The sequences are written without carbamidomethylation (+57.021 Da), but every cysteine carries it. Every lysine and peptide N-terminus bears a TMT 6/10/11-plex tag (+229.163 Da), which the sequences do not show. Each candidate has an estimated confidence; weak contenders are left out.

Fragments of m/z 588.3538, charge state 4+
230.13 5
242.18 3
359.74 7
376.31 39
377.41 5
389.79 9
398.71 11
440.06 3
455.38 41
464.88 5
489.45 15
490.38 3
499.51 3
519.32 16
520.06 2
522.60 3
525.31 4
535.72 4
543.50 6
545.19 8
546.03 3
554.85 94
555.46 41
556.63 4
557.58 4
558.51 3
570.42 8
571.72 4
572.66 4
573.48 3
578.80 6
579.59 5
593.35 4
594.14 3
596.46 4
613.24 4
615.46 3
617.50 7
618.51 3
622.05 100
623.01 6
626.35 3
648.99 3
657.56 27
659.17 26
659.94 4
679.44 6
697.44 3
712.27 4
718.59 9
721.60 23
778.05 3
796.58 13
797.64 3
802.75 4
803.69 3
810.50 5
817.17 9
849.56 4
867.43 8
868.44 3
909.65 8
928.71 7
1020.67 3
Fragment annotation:
mz,ion
376.31,y1
377.41,y1 M+1
455.38,b7++
489.45,y2
490.38,y2 M+1
554.85,b9++
596.46,b4
617.50,y3
618.51,y3 M+1
622.05,y9++
657.56,y10++
697.44,b5
718.59,y4
721.60,y11++
778.05,y12++
796.58,b6
797.64,b6 M+1
817.17,b14++
909.65,b7
928.71,y6
1020.67,b8-NH3
Possible sequences:
* AVPVTVIQAGPCPITQIK [0.99]
Modified residues: only the fixed ones; Monoisotopic mass: 2349.3860 Da; Share of listed intensity explained: 61%; Protein: Large ribosomal subunit protein uL3 (rplC, Q31L07); Protein's organism: Synechococcus elongatus; Order taken from the database: A1-V4, G10-C12, P13-I14

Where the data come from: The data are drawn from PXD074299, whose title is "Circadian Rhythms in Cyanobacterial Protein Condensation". Sample organism: Synechococcus elongatus PCC 7942 = FACHB-805. Pellet and supernatant proteins chloroform-methanol extracted, trypsin digested, TMT labelled and fractionated; nano C18 Reprosil column, 180 min ACN gradient, Orbitrap Fusion Lumos DDA top20 HCD. Conditions of this sample: strain: PCC 7942; time: dusk; extract: soluble supernatant fraction. The enzyme used for digestion was trypsin. Fragmentation by CID; spectra measured on Orbitrap Fusion Lumos. MS2 resolution: low (0.5 m/z tolerance).